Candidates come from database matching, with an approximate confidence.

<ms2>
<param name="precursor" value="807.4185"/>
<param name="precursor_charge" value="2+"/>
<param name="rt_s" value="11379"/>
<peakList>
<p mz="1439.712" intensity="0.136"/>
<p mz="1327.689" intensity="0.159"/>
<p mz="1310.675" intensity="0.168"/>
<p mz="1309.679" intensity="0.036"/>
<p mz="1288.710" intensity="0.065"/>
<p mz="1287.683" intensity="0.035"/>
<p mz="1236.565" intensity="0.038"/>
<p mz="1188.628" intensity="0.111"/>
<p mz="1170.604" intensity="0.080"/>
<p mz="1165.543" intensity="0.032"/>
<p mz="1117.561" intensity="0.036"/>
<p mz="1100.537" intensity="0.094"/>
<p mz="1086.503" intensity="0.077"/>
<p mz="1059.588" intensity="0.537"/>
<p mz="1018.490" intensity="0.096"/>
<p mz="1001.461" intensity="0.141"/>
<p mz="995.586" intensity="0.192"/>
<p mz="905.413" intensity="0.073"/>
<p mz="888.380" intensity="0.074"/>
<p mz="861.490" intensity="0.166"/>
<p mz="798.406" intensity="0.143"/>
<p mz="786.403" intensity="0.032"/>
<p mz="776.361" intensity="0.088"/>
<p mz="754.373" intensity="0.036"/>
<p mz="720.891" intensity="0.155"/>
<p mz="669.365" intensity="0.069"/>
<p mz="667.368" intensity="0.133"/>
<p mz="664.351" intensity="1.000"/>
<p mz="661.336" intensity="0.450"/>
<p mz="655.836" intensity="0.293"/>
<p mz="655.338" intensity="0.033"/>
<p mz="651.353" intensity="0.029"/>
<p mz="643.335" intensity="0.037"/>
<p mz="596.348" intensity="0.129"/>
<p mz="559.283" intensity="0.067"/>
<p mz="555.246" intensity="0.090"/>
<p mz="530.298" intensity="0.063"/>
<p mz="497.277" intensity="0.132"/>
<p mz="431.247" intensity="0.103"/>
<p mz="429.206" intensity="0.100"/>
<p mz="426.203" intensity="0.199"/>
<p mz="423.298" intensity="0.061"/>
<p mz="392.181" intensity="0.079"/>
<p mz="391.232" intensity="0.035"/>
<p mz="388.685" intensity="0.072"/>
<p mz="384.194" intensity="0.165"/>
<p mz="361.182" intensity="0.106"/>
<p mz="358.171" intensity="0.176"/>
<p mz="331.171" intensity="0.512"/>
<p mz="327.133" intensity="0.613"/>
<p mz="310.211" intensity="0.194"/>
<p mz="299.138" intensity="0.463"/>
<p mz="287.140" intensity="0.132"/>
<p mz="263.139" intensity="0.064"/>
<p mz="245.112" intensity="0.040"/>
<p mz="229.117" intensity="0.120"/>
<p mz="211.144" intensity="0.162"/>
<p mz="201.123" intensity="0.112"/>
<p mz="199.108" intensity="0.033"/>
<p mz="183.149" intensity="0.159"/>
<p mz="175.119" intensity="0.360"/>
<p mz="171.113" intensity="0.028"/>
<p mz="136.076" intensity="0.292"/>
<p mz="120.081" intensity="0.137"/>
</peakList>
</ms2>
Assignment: [+42.0106]-MIPIVVEESGRGER [0.99]
Theoretical neutral mass: 1612.8243 Da | Precursor error: -1.1 ppm | Share of listed intensity explained: 51% | Cleavages seen: 9 of 13 | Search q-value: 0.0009
Ion assignments: y1 +R 175.119 | y3 +GE 361.182 | y6 +SGR 661.336 | y9 +VEE 1018.490 | y10 +V 1117.561 | y10(2+) 559.283 | y12 +PI 1327.689 | y12(2+) 664.351 | y13(2+) +I 720.891 | b2 +[+42.0106]-MI 287.140 | b3 +P 384.194 | b4 +I 497.277 | b5 +V 596.348 | b12 1310.675 | b12(2+) 655.836 | b13 +E 1439.712 | y9-17 1001.461 | y10-17 1100.537 | y12-18 1309.679 | y12-18(2+) 655.338 | precursor-18(2+) 798.406 | int IP-28 183.149 | int VE-28 201.123 | int IP 211.144 | int VE 229.117 | int PIV 310.211 | int IPIV 423.298 | int PIVVEE 667.368

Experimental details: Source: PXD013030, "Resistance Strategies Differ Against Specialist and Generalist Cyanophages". The proteins underwent trypsin digestion. Fragment spectra were generated by HCD and measured on Q Exactive.